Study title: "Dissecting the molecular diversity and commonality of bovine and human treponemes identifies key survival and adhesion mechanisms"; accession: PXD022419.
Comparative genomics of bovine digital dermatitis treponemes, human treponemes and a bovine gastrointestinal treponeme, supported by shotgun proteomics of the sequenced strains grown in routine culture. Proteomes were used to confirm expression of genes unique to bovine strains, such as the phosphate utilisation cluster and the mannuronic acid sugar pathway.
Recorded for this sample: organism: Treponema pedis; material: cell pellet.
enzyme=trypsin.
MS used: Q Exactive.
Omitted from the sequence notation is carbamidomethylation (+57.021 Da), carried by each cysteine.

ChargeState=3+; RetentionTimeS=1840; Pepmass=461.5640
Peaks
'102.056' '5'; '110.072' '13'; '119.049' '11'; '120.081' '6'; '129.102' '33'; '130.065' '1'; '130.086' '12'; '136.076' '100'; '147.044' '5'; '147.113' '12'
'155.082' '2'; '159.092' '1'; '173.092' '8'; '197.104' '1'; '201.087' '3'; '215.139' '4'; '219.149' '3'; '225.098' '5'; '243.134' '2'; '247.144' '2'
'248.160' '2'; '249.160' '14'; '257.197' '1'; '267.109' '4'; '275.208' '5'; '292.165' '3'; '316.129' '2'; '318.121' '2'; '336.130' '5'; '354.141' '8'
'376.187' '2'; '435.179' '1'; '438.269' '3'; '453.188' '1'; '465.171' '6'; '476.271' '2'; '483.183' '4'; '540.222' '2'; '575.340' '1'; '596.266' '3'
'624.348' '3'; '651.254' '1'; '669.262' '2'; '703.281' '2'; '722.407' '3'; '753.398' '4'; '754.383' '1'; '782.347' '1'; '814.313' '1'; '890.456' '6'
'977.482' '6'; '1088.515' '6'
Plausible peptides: {"YLESHEWYKK": "99%"}
Calculated monoisotopic mass: 1381.6667 Da | Precursor error: +2.5 ppm | Share of listed intensity explained: 79% | Cleavages seen: 7 of 9 | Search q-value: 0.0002 | Precursor neutral mass: 1381.670 Da
Fragment matches:
- y1, 147.113
- y2, 275.208
- y3, 438.269
- y4, 624.348
- y5, 753.398
- y6, 890.456
- y7, 977.482
- y1-H2O, 129.102
- y1-NH3, 130.086
- y2-H2O, 257.197
- y8-H2O, 1088.515
- a2, 249.160
- internal-SH-CO, 197.104
- internal-LE-CO, 215.139
- internal-SH, 225.098
- internal-LE, 243.134
- internal-HE, 267.109
- internal-YK, 292.165
- internal-EW, 316.129
- internal-ESH-H2O, 336.130
- internal-ESH, 354.141
- internal-HEW-H2O, 435.179
- internal-HEW, 453.188
- internal-ESHE, 483.183
- internal-SHEW, 540.222
- immonium E, 102.056
- immonium H, 110.072
- immonium Y, 136.076
- immonium W, 159.092